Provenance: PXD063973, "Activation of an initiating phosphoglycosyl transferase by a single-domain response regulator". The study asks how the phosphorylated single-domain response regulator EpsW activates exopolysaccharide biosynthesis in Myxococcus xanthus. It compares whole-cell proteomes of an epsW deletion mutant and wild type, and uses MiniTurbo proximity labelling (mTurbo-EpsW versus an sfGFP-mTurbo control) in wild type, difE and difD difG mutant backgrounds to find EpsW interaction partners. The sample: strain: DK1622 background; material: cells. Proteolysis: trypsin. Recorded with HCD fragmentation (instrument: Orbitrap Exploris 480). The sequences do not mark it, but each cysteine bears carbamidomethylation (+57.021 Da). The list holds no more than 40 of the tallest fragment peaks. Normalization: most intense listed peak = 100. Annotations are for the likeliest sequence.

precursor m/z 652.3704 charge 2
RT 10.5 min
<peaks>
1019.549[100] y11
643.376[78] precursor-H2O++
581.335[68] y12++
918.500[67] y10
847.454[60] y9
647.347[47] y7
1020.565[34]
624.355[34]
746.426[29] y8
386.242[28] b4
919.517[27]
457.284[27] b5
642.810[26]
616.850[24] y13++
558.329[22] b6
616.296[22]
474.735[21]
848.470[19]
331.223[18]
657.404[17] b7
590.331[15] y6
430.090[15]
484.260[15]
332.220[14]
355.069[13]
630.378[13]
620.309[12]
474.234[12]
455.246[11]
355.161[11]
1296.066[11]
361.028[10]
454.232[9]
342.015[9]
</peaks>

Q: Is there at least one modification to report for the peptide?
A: Yes. Reportable: methylation on K3.

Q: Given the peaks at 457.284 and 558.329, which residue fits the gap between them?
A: That is a gap of 101.045, so it matches threonine (T) (residue mass 101.048).

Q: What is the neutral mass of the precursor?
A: A neutral mass of 1302.726 Da follows from (m/z − 1.00728) × 2.

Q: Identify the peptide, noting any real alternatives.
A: AAK(me)TATVGGSSLAR
Confidence: very likely
Next best: n/a

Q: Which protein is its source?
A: Pseudouridine synthase (rluB, Q1D5Q2), residues 292 to 305.